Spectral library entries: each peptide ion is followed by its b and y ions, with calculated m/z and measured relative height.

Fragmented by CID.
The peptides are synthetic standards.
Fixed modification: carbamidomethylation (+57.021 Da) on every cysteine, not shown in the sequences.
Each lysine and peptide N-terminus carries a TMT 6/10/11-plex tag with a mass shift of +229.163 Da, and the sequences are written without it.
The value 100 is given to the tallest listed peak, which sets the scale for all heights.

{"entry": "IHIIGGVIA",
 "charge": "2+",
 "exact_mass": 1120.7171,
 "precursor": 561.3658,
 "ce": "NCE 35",
 "masses": [460.300, 516.842, 410.766, 919.593, 706.481, 593.397, 820.524, 353.744, 382.255, 480.313, 203.139, 529.334, 763.503, 416.250],
 "heights": [100, 64, 42, 13, 9, 5, 4, 3, 3, 3, 2, 2, 2, 1],
 "assignment": ["b7++", "b8++", "b6++", "b7+", "b4+", "b3+", "b6+", "b4++", "b5++", "b2+", "y2+", "y6+", "b5+", "y5+"]}

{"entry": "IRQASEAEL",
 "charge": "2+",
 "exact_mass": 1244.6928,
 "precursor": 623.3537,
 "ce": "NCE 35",
 "masses": [557.806, 457.766, 493.285, 914.526, 985.563, 393.245, 499.355, 548.256, 903.453, 1114.605, 343.254, 349.729, 698.451, 785.483],
 "heights": [100, 17, 17, 5, 5, 3, 2, 2, 2, 2, 1, 1, 1, 1],
 "assignment": ["b8++", "b6++", "b7++", "b6+", "b7+", "b5++", "b2+", "y5+", "y8+", "b8+", "b1+", "b4++", "b4+", "b5+"]}

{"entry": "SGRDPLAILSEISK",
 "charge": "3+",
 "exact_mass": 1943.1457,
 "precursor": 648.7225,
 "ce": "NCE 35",
 "masses": [684.888, 463.308, 576.392, 741.430, 792.466, 520.309, 323.180, 376.276, 705.434, 620.367, 784.946, 905.551, 742.405, 1039.610, 1299.808, 926.526, 785.972, 428.248, 265.666, 814.483, 1018.635, 1152.694, 855.489, 1368.768, 374.224, 530.325, 1089.672, 317.202, 707.921],
 "heights": [100, 94, 91, 51, 50, 37, 29, 21, 21, 20, 20, 19, 11, 10, 10, 9, 6, 5, 4, 4, 4, 4, 3, 3, 2, 2, 2, 1, 1],
 "assignment": ["b11++", "y2+", "y3+", "b12++", "y5+", "b8++", "b4++", "y1+", "y4+", "b10++", "b13++", "y6+", "b5+", "b8+", "y10+", "b7+", "y12++", "b6++", "b3++", "y13++", "y7+", "b9+", "b6+", "b11+", "b2+", "b3+", "y8+", "b1+", "y11++"]}

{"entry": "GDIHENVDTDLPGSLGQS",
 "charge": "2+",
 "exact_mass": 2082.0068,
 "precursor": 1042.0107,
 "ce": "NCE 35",
 "masses": [1438.701, 645.320, 989.489, 1325.617, 719.854, 663.312, 840.407, 758.404, 1109.542, 994.516, 925.460, 896.949, 895.447, 768.381, 781.404, 974.479, 652.362, 796.891, 402.219, 1210.590, 515.303, 605.799, 873.431, 1681.803, 841.405, 898.919, 1089.506, 1568.719, 1592.775, 1679.807, 491.246, 784.863, 1188.574, 1302.617, 1431.660, 1535.754],
 "heights": [100, 65, 51, 44, 27, 26, 23, 21, 21, 16, 15, 12, 8, 7, 7, 7, 6, 6, 5, 5, 4, 4, 4, 3, 2, 2, 2, 2, 2, 2, 1, 1, 1, 1, 1, 1],
 "assignment": ["b11+", "y7+", "b17++", "b10+", "b11++", "b10++", "b14++", "y8+", "b8+", "b7+", "b16++", "b15++", "b6+", "b12++", "b5+", "y10+", "b4+", "b13++", "b2+", "b9+", "b3+", "b9++", "y9+", "y16+", "y16++", "y17++", "y11+", "y15+", "b13+", "b14+", "y5+", "y15++", "y12+", "y13+", "y14+", "b12+"]}

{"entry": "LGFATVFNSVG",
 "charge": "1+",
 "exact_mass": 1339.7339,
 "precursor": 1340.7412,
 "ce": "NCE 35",
 "masses": [818.497, 719.429, 618.381, 547.344, 965.566, 1079.609, 1166.641, 400.276, 1265.709],
 "heights": [100, 96, 62, 49, 47, 44, 29, 11, 7],
 "assignment": ["b6+", "b5+", "b4+", "b3+", "b7+", "b8+", "b9+", "b2+", "b10+"]}